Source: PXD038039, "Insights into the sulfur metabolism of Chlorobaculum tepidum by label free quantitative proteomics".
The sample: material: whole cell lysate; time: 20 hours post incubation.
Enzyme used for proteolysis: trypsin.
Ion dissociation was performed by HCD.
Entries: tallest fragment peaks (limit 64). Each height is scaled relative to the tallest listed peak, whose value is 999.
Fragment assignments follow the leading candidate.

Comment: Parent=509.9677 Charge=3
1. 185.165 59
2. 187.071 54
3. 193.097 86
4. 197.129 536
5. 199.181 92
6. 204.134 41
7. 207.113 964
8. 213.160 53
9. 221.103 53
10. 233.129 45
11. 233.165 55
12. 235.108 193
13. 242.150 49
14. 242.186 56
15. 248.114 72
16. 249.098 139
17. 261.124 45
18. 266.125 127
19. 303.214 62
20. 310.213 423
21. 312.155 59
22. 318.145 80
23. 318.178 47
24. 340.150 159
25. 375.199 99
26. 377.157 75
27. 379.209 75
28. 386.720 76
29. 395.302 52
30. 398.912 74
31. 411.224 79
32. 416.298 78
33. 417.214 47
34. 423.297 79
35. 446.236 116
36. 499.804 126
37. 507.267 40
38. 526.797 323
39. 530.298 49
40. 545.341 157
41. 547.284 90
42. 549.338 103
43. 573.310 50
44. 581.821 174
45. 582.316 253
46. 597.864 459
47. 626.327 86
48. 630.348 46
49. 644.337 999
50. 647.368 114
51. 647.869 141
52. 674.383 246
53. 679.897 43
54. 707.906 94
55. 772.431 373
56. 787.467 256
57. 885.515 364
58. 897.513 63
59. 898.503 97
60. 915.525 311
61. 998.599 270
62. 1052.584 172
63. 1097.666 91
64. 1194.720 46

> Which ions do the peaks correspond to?
204.134 y2 +GK; 318.178 y4 +GG; 375.199 y5 +G; 446.236 y6 +A; 547.284 y7 +T; 644.337 y8 +P; 772.431 y9 +K; 386.720 y9^2; 885.515 y10 +I; 998.599 y11 +I; 499.804 y11^2; 1097.666 y12 +V; 549.338 y12^2; 1194.720 y13 +P; 597.864 y13^2; 398.912 y13^3; 707.906 y15^2 +GY; 530.298 b5; 626.327 y8-H2O; 310.213 int. PVI; 318.145 int. GYP; 417.214 int. GYPV; 423.297 int. PVII

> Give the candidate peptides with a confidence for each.
IGYPVIIKPTAGGGGK
Estimated confidence: 0.99
Probably mixed in: SFIQHQIEEIKR, 3+, precursor 509.95. Ions: 235.108 b2; 303.214 y2; 416.298 y3; 545.341 y4; 674.383 y5; 787.467 y6; 915.525 y7; 1052.584 y8